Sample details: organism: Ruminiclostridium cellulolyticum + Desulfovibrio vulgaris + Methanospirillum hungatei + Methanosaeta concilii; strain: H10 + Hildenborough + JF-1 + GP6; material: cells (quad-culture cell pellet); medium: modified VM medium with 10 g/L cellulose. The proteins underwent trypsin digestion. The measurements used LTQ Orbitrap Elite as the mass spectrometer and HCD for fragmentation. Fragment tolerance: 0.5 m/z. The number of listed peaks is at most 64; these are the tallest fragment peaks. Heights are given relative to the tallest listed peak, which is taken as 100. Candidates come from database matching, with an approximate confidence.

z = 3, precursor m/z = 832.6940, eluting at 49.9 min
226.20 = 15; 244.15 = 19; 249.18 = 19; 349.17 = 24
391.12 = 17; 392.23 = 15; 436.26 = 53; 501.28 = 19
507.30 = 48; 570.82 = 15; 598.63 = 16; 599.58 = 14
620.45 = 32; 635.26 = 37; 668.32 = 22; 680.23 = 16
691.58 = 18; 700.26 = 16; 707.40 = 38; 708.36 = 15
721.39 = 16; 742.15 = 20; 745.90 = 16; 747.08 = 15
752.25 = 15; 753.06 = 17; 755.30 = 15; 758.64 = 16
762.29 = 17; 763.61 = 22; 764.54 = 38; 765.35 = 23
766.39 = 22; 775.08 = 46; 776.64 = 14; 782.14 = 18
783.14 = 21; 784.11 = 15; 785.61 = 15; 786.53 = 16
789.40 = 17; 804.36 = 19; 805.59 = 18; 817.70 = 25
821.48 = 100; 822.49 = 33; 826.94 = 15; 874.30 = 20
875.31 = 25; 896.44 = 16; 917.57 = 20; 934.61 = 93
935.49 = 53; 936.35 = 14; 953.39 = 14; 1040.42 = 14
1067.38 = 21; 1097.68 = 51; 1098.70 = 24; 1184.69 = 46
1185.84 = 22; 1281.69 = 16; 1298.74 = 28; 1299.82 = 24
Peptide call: NEM[Oxidation]DEFNGNMNSYLNSLASTTK, 0.98
Mods: oxidation on M3
Formula: C102H158N28O41S2
Calculated mass: 2495.0581 Da
Error: +0.8 ppm
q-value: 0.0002
Source protein: PpiC-type peptidyl-prolyl cis-trans isomerase (Ccel_0751, B8I7X2)
Location: 115-136
Taxon: Ruminiclostridium cellulolyticum
Precursor neutral mass: 2495.060 Da
Order not shown by the fragments: N1-E2, D4-E5, F6-N7, T20-K22
Marked peaks:
349.17 y3
436.26 y4
507.30 y5
620.45 y6
707.40 y7
821.48 y8
934.61 y9
1097.68 y10
1184.69 y11
1298.74 y12
244.15 b2
391.12 b3
635.26 b5
896.44 b7
953.39 b8
1067.38 b9
700.26 b12 2+
917.57 y9-NH3
1281.69 y12-NH3
763.61 y14-H2O 2+
226.20 b2-H2O
826.94 p-H2O 3+
708.36 y7 M+1
822.49 y8 M+1
935.49 y9 M+1
1098.70 y10 M+1
1185.84 y11 M+1
1299.82 y12 M+1